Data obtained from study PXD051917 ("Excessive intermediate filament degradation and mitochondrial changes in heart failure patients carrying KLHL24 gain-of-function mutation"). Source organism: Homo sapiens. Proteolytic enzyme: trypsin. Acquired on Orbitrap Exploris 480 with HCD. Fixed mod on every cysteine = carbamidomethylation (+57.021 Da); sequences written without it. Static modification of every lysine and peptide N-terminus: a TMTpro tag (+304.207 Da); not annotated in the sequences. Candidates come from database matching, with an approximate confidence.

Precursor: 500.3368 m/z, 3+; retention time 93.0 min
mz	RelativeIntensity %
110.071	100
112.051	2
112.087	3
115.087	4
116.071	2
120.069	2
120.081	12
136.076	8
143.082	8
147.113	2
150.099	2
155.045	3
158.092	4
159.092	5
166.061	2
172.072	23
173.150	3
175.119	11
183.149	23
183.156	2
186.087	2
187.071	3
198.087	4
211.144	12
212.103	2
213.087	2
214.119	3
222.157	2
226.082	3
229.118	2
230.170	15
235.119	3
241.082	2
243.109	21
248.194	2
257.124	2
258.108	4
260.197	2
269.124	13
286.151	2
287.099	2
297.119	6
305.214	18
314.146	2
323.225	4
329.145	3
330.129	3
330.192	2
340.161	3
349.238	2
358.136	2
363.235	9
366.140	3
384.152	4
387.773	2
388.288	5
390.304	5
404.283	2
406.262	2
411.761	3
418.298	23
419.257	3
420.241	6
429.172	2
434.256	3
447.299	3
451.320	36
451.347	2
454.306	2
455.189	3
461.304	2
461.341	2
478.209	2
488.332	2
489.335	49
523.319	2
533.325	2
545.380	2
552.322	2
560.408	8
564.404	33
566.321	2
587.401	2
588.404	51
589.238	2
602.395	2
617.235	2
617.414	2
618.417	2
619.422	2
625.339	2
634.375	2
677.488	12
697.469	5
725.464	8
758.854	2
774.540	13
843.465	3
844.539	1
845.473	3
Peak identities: y1 +K 451.320 | y2 +L 564.404 | y3 +L 677.488 | y4 +P 774.540 | y4++ 387.773 | b1 +L 418.298 | b2 +A 489.335 | b3 +V 588.404 | b4 +H 725.464 | b4++ 363.235 | b5++ +P 411.761 | a1 390.304 | a2 461.341 | a3 560.408 | a4 697.469 | int. PL-CO 183.149 | int. PL 211.144 | int. HP 235.119 | immonium H 110.071 | tag ion 305.214
Top candidate: LAVHPLLK
Probability correct: 99%
PTMs: only the fixed ones
Molecular formula: C59[13C]14H125N13[15N]4O15
Protein: Serum response factor-binding protein 1 (SRFBP1, Q8NEF9)
Position in protein: 103-110
Organism: Homo sapiens
Residues whose order the peaks leave open: none